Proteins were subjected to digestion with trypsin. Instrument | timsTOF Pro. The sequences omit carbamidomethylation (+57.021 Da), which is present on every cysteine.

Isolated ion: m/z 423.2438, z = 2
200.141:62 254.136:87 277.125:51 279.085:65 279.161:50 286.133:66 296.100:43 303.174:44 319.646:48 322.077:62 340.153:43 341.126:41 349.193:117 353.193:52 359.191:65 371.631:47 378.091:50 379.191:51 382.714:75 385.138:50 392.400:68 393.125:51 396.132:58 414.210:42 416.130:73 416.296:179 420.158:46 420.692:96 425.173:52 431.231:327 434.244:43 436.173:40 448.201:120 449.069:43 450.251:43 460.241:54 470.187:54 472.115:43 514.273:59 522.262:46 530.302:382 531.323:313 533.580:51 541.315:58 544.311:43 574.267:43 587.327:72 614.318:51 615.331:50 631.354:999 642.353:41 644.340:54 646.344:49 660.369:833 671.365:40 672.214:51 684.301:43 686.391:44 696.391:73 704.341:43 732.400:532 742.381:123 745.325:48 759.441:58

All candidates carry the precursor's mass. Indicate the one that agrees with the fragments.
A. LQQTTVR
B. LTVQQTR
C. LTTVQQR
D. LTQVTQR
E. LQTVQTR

C. Counting the matched b and y ions gives 2 for A, 3 for B, 6 for C, 4 for D and 2 for E.

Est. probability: 0.99
Peak labels: y5 at 631.354 | y6 at 732.400 | y4 at 530.302 | y3 at 431.231 | y5-NH3 at 614.318 | y2 at 303.174 | y3-NH3 at 414.210 | b6 at 671.365